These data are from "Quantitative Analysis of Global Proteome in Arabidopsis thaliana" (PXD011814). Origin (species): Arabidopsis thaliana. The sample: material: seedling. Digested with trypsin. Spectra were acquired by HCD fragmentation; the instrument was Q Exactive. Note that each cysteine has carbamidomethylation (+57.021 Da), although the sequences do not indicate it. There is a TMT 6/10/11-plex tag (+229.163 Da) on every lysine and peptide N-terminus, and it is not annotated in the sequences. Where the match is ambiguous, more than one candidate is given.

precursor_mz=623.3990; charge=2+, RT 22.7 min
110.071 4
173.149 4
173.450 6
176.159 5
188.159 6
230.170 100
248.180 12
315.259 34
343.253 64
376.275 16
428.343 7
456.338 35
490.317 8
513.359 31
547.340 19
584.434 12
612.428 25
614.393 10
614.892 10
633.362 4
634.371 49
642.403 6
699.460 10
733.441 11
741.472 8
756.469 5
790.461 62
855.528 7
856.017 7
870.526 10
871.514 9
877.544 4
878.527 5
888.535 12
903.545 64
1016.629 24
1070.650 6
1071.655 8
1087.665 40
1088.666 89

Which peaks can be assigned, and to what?
y1 +K 376.275
y2 +N 490.317
y3 +G 547.340
y4 +S 634.371
y5 +V 733.441
y6 +G 790.461
y7 +L 903.545
b1 +L 343.253
b2 +L 456.338
b3 +G 513.359
b4 +V 612.428
b5 +S 699.460
b7 +GN 870.526
a1 315.259
a2 428.343
a4 584.434
p-18^2+ 614.393
p-17^2+ 614.892
whole tag 230.170

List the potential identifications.
* LLGVSGNK 0.99

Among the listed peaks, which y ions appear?
y1, y2, y3, y4, y5, y6 and y7.